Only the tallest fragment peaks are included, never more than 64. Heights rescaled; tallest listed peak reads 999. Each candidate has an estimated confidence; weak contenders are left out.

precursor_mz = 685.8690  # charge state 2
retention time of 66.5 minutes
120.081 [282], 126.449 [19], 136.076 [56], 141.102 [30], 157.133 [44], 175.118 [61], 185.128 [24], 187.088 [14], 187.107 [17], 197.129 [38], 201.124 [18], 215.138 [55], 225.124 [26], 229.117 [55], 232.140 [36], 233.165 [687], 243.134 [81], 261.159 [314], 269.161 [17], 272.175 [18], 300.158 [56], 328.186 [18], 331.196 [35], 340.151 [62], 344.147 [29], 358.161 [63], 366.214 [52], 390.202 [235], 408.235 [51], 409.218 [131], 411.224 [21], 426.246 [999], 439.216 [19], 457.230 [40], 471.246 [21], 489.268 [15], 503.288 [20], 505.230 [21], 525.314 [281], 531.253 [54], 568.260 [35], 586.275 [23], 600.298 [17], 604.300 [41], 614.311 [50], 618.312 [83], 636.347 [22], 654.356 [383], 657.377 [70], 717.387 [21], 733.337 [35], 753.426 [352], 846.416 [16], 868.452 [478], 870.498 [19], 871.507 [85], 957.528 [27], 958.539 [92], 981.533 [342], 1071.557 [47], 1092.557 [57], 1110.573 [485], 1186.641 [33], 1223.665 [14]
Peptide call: FIELDVEVPPGR (secure)
Molecular formula: C63H99N15O19
Bond coverage: 10 of 11
From protein: Zinc finger ZPR1-type domain-containing protein (SMACR_06257, A0A8S8ZHM8)
Location: 196-207
Measured neutral mass: 1369.723 Da
Order not fixed by the main ion series: none
Peak assignments: 120.081 imm. F; 175.118 y1; 197.129 int VP; 201.124 int LD-CO; 215.138 int IE-CO; 225.124 int IE-H2O; 229.117 int LD; 232.140 y2; 233.165 a2; 243.134 int IE; 261.159 b2; 328.186 int LDV; 340.151 int ELD-H2O; 344.147 int DVE; 358.161 int ELD; 390.202 b3; 408.235 y4-H2O; 409.218 y4-NH3; 426.246 y4; 457.230 int ELDV; 471.246 int IELD; 503.288 b4; 525.314 y5; 600.298 b5-H2O; 618.312 b5; 636.347 y6-H2O; 654.356 y6; 717.387 b6; 753.426 y7; 846.416 b7; 868.452 y8; 981.533 y9; 1092.557 y10-H2O; 1110.573 y10; 1223.665 y11

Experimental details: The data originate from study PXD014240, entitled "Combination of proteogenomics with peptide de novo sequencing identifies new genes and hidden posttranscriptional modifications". The sample material stems from Sordaria macrospora. Conditions of this sample: strain: R19027 (wild type); genotype: wild type; genome: PRJNA391581; material: mycelium; time: 7 days; medium: BMM liquid medium; method: trypsin digestion, pH 8. The digestion used trypsin.